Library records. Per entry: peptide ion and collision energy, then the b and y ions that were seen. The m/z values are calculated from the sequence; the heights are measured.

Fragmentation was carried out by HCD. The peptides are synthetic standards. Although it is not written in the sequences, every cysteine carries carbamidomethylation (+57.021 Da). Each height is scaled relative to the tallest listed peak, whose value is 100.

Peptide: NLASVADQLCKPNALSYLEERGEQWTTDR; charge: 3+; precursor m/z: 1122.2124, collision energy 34
175.119 63 y1
228.134 77 b2
290.146 3 y2
299.171 41 b3
386.203 23 b4
391.194 4 y3
485.272 4 b5
492.241 4 y4
556.309 4 b6
574.776 6 y9²⁺
639.297 12 y10²⁺
671.336 4 b7
678.321 3 y5
703.818 2 y11²⁺
760.360 3 y12²⁺
799.394 4 b8
806.379 10 y6
841.892 4 y13²⁺
885.408 7 y14²⁺
912.479 3 b9
941.950 5 y15²⁺
977.469 6 y16²⁺
992.443 9 y8
1034.490 4 y17²⁺
1083.016 100 y18²⁺
1147.064 26 y19²⁺
1148.544 5 y9
1227.079 44 y20²⁺
1277.587 2 y10
1283.621 28 y21²⁺
1347.651 24 y22²⁺
1405.164 24 y23²⁺
1411.700 2 b13
1440.683 41 y24²⁺
1490.217 9 y25²⁺
1533.733 15 y26²⁺
1569.251 9 y27²⁺

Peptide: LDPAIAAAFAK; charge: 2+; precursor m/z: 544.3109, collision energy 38
147.113 100 y1
218.150 32 y2
229.118 58 b2
254.150 17 y5²⁺
365.218 24 y3
430.255 34 y9²⁺
436.255 27 y4
507.293 31 y5
578.330 70 y6
691.414 67 y7
762.451 64 y8
859.504 31 y9

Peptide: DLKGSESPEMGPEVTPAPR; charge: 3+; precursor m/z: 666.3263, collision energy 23
175.119 2 y1
220.634 7 y4²⁺
229.118 4 b2
271.158 3 y5²⁺
272.172 3 y2
357.213 2 b3
407.701 3 b8²⁺
414.235 1 b4
433.740 100 y8²⁺
440.262 47 y4
462.251 28 y9²⁺
472.222 11 b9²⁺
527.771 15 y10²⁺
537.742 6 b10²⁺
541.309 46 y5
566.253 19 b11²⁺
630.309 7 b6
640.378 20 y6
640.819 15 y12²⁺
679.301 11 b13²⁺
684.335 7 y13²⁺
717.341 17 b7
728.835 11 b14²⁺
769.420 6 y7
779.359 10 b15²⁺
866.473 36 y8
884.930 2 y17²⁺
923.495 25 y9
943.437 32 b9
1054.535 6 y10
1074.477 17 b10
1131.499 24 b11

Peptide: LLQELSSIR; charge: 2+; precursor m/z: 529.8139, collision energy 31
175.119 19 y1
227.175 43 b2
288.203 4 y2
355.234 12 b3
375.235 24 y3
416.730 22 y7²⁺
462.267 45 y4
473.272 9 y8²⁺
484.277 11 b4
575.351 37 y5
704.394 66 y6
832.452 100 y7
945.536 11 y8

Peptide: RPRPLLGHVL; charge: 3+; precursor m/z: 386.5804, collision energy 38
132.102 38 y1
205.635 8 b3²⁺
231.170 5 y2
254.161 14 b2
310.703 15 b5²⁺
367.245 19 b6²⁺
395.756 100 b7²⁺
464.285 25 b8²⁺
620.399 5 b5
790.505 51 b7

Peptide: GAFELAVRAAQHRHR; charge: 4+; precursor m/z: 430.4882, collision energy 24
129.066 5 b2
175.119 1 y1
276.134 1 b3
312.178 1 y2
344.529 1 y8³⁺
377.552 1 y9³⁺
401.231 4 y10³⁺
405.177 1 b4
438.239 1 y7²⁺
438.925 21 y11³⁺
469.925 1 b13³⁺
481.940 38 y12³⁺
518.261 1 b5
530.962 100 y13³⁺
554.641 1 y14³⁺
557.804 1 b11²⁺
601.342 1 y10²⁺
657.884 1 y11²⁺
722.406 1 y12²⁺